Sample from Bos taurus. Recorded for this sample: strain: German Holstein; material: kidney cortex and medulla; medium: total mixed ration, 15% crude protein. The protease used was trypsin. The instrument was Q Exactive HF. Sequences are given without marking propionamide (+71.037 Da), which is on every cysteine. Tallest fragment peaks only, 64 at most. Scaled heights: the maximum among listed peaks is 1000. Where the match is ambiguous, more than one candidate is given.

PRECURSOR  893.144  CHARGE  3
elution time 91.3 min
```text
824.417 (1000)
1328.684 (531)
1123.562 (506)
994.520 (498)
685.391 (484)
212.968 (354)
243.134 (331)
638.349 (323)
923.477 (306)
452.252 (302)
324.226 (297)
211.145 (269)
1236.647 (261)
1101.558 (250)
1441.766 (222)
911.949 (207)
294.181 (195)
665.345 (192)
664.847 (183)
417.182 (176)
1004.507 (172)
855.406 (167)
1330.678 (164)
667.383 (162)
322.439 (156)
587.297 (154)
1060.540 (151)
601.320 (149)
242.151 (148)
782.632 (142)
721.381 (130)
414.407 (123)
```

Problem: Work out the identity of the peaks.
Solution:
294.181 → y2 +FK
452.252 → y4 +SA
638.349 → y6 +SV
824.417 → y8 +GE
923.477 → y9 +V
994.520 → y10 +A
1123.562 → y11 +E
1236.647 → y12 +I
211.145 → b2 +PL
324.226 → b3 +L
685.391 → b6 +PYT
1101.558 → b10
1328.684 → b13 +VAG
1441.766 → b14 +I
667.383 → b6-H2O
242.151 → AGI internal
243.134 → IE internal

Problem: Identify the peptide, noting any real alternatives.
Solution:
* PLLPYTPGFDVAGIIEAVGESVSAFK: 0.99

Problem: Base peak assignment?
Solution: The ion at m/z 824.417 is y8, corresponding to the last 8 residues (GESVSAFK), charge 1+.

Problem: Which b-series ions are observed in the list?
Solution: b2, b3, b6, b10, b13 and b14.

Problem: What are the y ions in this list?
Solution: y2, y4, y6, y8, y9, y10, y11 and y12.

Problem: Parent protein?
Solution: Zeta-crystallin (CRYZ, O97764), residues 63 to 88.